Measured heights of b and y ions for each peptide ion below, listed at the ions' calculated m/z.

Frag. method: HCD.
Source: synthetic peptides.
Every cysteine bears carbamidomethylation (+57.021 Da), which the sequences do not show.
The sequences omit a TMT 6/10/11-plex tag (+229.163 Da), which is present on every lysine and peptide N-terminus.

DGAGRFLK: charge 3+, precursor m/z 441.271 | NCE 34
mz 245.184 intensity 1 (y2^2+)
mz 318.718 intensity 1 (y3^2+)
mz 343.693 intensity 32 (b5^2+)
mz 345.197 intensity 61 (b1)
mz 376.276 intensity 45 (y1)
mz 396.768 intensity 2 (y4^2+)
mz 402.219 intensity 5 (b2)
mz 417.227 intensity 5 (b6^2+)
mz 425.279 intensity 1 (y5^2+)
mz 460.798 intensity 2 (y6^2+)
mz 473.256 intensity 10 (b3)
mz 473.769 intensity 6 (b7^2+)
mz 489.308 intensity 100 (y7^2+)
mz 530.277 intensity 7 (b4)
mz 636.428 intensity 16 (y3)

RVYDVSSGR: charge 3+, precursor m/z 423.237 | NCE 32
mz 175.119 intensity 12 (y1)
mz 193.639 intensity 10 (b1^2+)
mz 203.606 intensity 1 (y4^2+)
mz 232.140 intensity 4 (y2)
mz 243.174 intensity 2 (b2^2+)
mz 319.172 intensity 14 (y3)
mz 324.705 intensity 4 (b3^2+)
mz 382.219 intensity 100 (b4^2+)
mz 386.271 intensity 2 (b1)
mz 406.204 intensity 61 (y4)
mz 431.753 intensity 8 (b5^2+)
mz 475.269 intensity 14 (b6^2+)
mz 505.273 intensity 65 (y5)
mz 518.785 intensity 10 (b7^2+)
mz 547.296 intensity 16 (b8^2+)
mz 620.300 intensity 19 (y6)
mz 648.403 intensity 2 (b3)
mz 763.430 intensity 4 (b4)
mz 783.363 intensity 7 (y7)
mz 862.498 intensity 1 (b5)
mz 882.432 intensity 5 (y8)

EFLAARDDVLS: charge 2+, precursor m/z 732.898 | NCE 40
mz 106.050 intensity 1 (y1)
mz 219.134 intensity 6 (y2)
mz 359.213 intensity 40 (b1)
mz 459.274 intensity 9 (b6^2+)
mz 506.281 intensity 24 (b2)
mz 516.787 intensity 19 (b7^2+)
mz 574.301 intensity 100 (b8^2+)
mz 619.365 intensity 25 (b3)
mz 623.835 intensity 10 (b9^2+)
mz 680.377 intensity 5 (b10^2+)
mz 690.402 intensity 29 (b4)
mz 704.357 intensity 2 (y6)
mz 761.440 intensity 11 (b5)
mz 775.394 intensity 2 (y7)
mz 846.432 intensity 5 (y8)
mz 959.516 intensity 4 (y9)
mz 1106.584 intensity 9 (y10)
mz 1147.594 intensity 2 (b8)

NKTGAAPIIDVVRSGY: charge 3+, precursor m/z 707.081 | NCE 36
mz 182.081 intensity 8 (y1)
mz 239.103 intensity 4 (y2)
mz 326.135 intensity 3 (y3)
mz 344.213 intensity 9 (b1)
mz 351.239 intensity 9 (b2^2+)
mz 401.763 intensity 10 (b3^2+)
mz 430.274 intensity 32 (b4^2+)
mz 465.792 intensity 78 (b5^2+)
mz 482.236 intensity 5 (y4)
mz 501.311 intensity 100 (b6^2+)
mz 549.837 intensity 13 (b7^2+)
mz 559.814 intensity 3 (y10^2+)
mz 581.304 intensity 6 (y5)
mz 606.379 intensity 32 (b8^2+)
mz 662.921 intensity 6 (b9^2+)
mz 680.373 intensity 50 (y6)
mz 720.435 intensity 41 (b10^2+)
mz 769.969 intensity 5 (b11^2+)
mz 795.400 intensity 15 (y7)
mz 819.503 intensity 2 (b12^2+)
mz 859.540 intensity 2 (b4)
mz 888.514 intensity 2 (y15^2+)
mz 908.484 intensity 16 (y8)
mz 930.577 intensity 7 (b5)
mz 1001.614 intensity 8 (b6)
mz 1021.568 intensity 6 (y9)
mz 1118.620 intensity 19 (y10)
mz 1189.658 intensity 3 (y11)
mz 1317.716 intensity 2 (y13)

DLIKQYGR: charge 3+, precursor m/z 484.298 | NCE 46
mz 175.119 intensity 47 (y1)
mz 232.140 intensity 15 (y2)
mz 345.197 intensity 100 (b1)
mz 395.204 intensity 13 (y3)
mz 458.281 intensity 85 (b2)
mz 464.815 intensity 29 (b4^2+)
mz 497.306 intensity 5 (y6^2+)
mz 523.262 intensity 13 (y4)
mz 528.845 intensity 9 (b5^2+)
mz 553.848 intensity 7 (y7^2+)
mz 571.365 intensity 43 (b3)
mz 880.520 intensity 4 (y5)

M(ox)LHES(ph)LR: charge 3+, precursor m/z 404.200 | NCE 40
mz 175.119 intensity 100 (y1)
mz 288.203 intensity 47 (y2)
mz 314.178 intensity 7 (b3^2+)
mz 361.155 intensity 6 (y5^2+)
mz 377.206 intensity 62 (b1)
mz 378.699 intensity 5 (b4^2+)
mz 417.697 intensity 3 (y6^2+)
mz 490.290 intensity 24 (b2)
mz 627.349 intensity 3 (b3)

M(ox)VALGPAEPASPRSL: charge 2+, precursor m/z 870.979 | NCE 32
mz 377.206 intensity 31 (b1)
mz 472.288 intensity 14 (y4)
mz 476.274 intensity 26 (b2)
mz 547.311 intensity 31 (b3)
mz 559.320 intensity 12 (y5)
mz 660.395 intensity 50 (b4)
mz 717.417 intensity 21 (b5)
mz 727.410 intensity 100 (y7)
mz 761.916 intensity 18 (b13^2+)
mz 805.432 intensity 10 (b14^2+)
mz 1014.549 intensity 45 (b8)
mz 1024.542 intensity 34 (y10)
mz 1081.564 intensity 62 (y11)
mz 1194.648 intensity 25 (y12)
mz 1265.685 intensity 24 (y13)
mz 1269.671 intensity 17 (b11)
mz 1364.753 intensity 22 (y14)

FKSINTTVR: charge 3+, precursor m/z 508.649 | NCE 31
mz 175.119 intensity 81 (y1)
mz 274.187 intensity 3 (y2)
mz 367.752 intensity 12 (b2^2+)
mz 375.235 intensity 3 (y3)
mz 377.239 intensity 6 (b1)
mz 411.268 intensity 13 (b3^2+)
mz 467.810 intensity 23 (b4^2+)
mz 524.831 intensity 26 (b5^2+)
mz 574.353 intensity 20 (y8^2+)
mz 575.355 intensity 38 (b6^2+)
mz 590.326 intensity 14 (y5)
mz 625.879 intensity 100 (b7^2+)
mz 675.413 intensity 52 (b8^2+)
mz 703.410 intensity 7 (y6)
mz 790.442 intensity 13 (y7)

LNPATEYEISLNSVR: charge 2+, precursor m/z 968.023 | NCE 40
mz 175.119 intensity 61 (y1)
mz 274.187 intensity 12 (y2)
mz 343.254 intensity 100 (b1)
mz 361.219 intensity 12 (y3)
mz 457.297 intensity 99 (b2)
mz 475.262 intensity 9 (y4)
mz 554.350 intensity 13 (b3)
mz 588.346 intensity 10 (y5)
mz 625.387 intensity 23 (b4)
mz 675.378 intensity 18 (y6)
mz 726.435 intensity 15 (b5)
mz 788.462 intensity 34 (y7)
mz 855.477 intensity 39 (b6)
mz 917.505 intensity 11 (y8)
mz 1018.541 intensity 13 (b7)
mz 1080.568 intensity 26 (y9)
mz 1147.583 intensity 23 (b8)
mz 1209.611 intensity 10 (y10)
mz 1260.667 intensity 4 (b9)
mz 1310.659 intensity 14 (y11)
mz 1347.699 intensity 3 (b10)
mz 1381.696 intensity 7 (y12)
mz 1478.749 intensity 32 (y13)
mz 1592.792 intensity 11 (y14)

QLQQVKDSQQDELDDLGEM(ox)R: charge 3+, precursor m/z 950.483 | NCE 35
mz 175.119 intensity 22 (y1)
mz 322.154 intensity 10 (y2)
mz 358.229 intensity 44 (b1)
mz 471.313 intensity 22 (b2)
mz 592.382 intensity 20 (b6^2+)
mz 599.371 intensity 23 (b3)
mz 621.302 intensity 25 (y5)
mz 649.895 intensity 100 (b7^2+)
mz 693.411 intensity 14 (b8^2+)
mz 727.430 intensity 25 (b4)
mz 736.329 intensity 13 (y6)
mz 757.441 intensity 17 (b9^2+)
mz 821.470 intensity 22 (b10^2+)
mz 826.498 intensity 16 (b5)
mz 878.983 intensity 60 (b11^2+)
mz 943.505 intensity 27 (b12^2+)
mz 1000.047 intensity 10 (b13^2+)
mz 1057.560 intensity 39 (b14^2+)
mz 1093.483 intensity 7 (y9)
mz 1115.074 intensity 73 (b15^2+)
mz 1171.616 intensity 14 (b16^2+)
mz 1200.126 intensity 10 (b17^2+)
mz 1264.648 intensity 15 (b18^2+)
mz 1298.783 intensity 6 (b7)
mz 1338.165 intensity 6 (b19^2+)
mz 1551.659 intensity 5 (y13)